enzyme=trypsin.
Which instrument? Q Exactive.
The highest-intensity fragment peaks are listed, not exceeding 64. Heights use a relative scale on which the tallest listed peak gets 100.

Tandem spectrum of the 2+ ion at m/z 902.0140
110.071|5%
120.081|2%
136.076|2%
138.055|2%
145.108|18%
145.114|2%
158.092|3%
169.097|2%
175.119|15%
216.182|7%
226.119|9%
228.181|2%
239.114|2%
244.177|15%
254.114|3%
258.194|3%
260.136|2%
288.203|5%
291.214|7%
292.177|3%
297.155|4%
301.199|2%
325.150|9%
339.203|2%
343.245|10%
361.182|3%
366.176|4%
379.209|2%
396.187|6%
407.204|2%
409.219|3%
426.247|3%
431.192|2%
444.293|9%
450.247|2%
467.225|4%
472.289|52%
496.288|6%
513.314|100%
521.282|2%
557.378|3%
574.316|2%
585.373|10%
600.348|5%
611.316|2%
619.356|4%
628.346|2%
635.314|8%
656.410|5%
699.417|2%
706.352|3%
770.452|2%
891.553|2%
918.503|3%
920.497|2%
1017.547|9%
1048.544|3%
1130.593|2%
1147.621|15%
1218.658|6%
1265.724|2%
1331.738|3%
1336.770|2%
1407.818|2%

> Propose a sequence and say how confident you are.
(+144.10)-VVEIAPATHLDPQLR (99%)

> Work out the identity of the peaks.
513.314 y4
472.289 b3
145.108 intact tag
244.177 b1
1147.621 y10
175.119 y1
585.373 b4
343.245 b2
226.119 int PQ
444.293 a3
635.314 int PATHLD
216.182 a1
496.288 y4-NH3
1218.658 y11
288.203 y2
110.071 H immonium
656.410 b5
467.225 int THLD
366.176 int HLD
557.378 a4
158.092 y1-NH3
1331.738 y12
407.204 int PATH
574.316 y10(2+)
611.316 y5-NH3
339.203 int PQL
628.346 y5
239.114 int TH
169.097 int AP
1130.593 y10-NH3

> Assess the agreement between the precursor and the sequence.
Computed m/z 902.0159, giving -2.1 ppm error.

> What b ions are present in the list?
b1, b2, b3, b4 and b5.

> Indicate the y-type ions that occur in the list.
y1, y2, y4, y5, y10, y11 and y12.

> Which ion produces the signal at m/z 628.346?
At m/z 628.346 the ion is y5, which denotes the last 5 residues (DPQLR), charge 1+.